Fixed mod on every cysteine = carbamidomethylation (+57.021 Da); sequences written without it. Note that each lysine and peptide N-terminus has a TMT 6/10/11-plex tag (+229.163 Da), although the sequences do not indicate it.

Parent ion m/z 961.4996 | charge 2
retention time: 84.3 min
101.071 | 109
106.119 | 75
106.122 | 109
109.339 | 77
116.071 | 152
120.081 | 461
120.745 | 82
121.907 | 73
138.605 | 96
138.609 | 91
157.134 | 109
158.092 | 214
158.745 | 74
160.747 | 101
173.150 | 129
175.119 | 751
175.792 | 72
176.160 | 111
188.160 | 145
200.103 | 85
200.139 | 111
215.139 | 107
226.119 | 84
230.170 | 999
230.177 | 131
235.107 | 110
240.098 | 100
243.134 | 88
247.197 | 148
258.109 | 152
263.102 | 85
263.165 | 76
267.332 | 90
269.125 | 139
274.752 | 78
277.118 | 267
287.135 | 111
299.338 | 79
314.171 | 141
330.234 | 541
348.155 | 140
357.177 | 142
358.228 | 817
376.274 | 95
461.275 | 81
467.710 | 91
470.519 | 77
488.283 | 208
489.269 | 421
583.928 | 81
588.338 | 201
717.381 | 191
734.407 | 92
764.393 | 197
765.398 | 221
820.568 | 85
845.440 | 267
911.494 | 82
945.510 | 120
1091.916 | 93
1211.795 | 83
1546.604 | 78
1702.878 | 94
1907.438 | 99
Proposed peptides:
1. QMVEQVVDFEAIER: 0.99
Elemental formula: C81[13C]4H137N20[15N]O27S
Backbone bonds with an ion: 8 of 13
Precursor neutral mass: 1920.985 Da
Residues whose order the peaks leave open: V6-D8, F9-E10, A11-E13
Peaks accounted for: 175.119 = y1; 488.283 = y4; 764.393 = y6; 358.228 = b1; 489.269 = b2; 588.338 = b3; 717.381 = b4; 845.440 = b5; 158.092 = y1-17; 287.135 = y2-17; 330.234 = a1; 461.275 = a2; 215.139 = int(IE-28); 235.107 = int(DF-28); 240.098 = int(EQ-18); 243.134 = int(IE); 258.109 = int(EQ); 263.102 = int(DF); 277.118 = int(FE); 314.171 = int(VVD); 348.155 = int(FEA); 357.177 = int(VEQ); 101.071 = Imm-Q; 120.081 = Imm-F; 230.170 = tag ion

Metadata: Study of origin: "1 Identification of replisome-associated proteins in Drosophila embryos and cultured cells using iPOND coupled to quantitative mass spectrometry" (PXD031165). Sample source (organism): Drosophila melanogaster. The sample: material: whole embryos; time: 3-5 h after egg laying (post-MZT); extract: iPOND streptavidin pull-down of EdU-labelled nascent chromatin; multiplexed conditions: EdU pulse and thymidine chase replicates. The protease here was trypsin. Fragmentation method: HCD.